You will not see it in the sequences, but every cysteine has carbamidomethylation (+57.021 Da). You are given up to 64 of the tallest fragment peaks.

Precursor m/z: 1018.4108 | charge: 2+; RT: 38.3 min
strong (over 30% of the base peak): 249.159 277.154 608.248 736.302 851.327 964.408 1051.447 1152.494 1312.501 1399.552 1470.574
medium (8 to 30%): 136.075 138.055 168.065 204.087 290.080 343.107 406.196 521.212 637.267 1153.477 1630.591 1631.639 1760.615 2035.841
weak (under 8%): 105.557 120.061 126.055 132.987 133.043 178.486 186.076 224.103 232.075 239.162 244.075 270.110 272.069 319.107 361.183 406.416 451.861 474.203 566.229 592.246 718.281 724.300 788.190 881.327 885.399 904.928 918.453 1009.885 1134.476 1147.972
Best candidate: YLECASCTSLDQSCERG
P(correct): 99%
Explained intensity: 78%; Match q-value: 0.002; Protein match: Urokinase plasminogen activator surface receptor (Plaur, P35456); Protein positions: 116-132; Observed mass: 2034.807 Da
Ions assigned:
imm C(cam): 133.043
imm Y: 136.075
int(CA): 232.075
a2: 249.159
int(EC-H2O): 272.069
b2: 277.154
int(EC): 290.080
int(CAS): 319.107
y3: 361.183
b3: 406.196
y8-NH3^2: 474.203
y4: 521.212
b4: 566.229
y5: 608.248
b5: 637.267
y6-H2O: 718.281
b6: 724.300
y6: 736.302
y7: 851.327
y8: 964.408
parent-NH3^2: 1009.885
y9: 1051.447
y10-H2O: 1134.476
y10: 1152.494
y11: 1312.501
y12: 1399.552
y13: 1470.574

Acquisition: Sampled organism(s): Mus musculus. The experiment did not involve protease digestion of the sample. Tandem mass spectra were obtained on Q Exactive.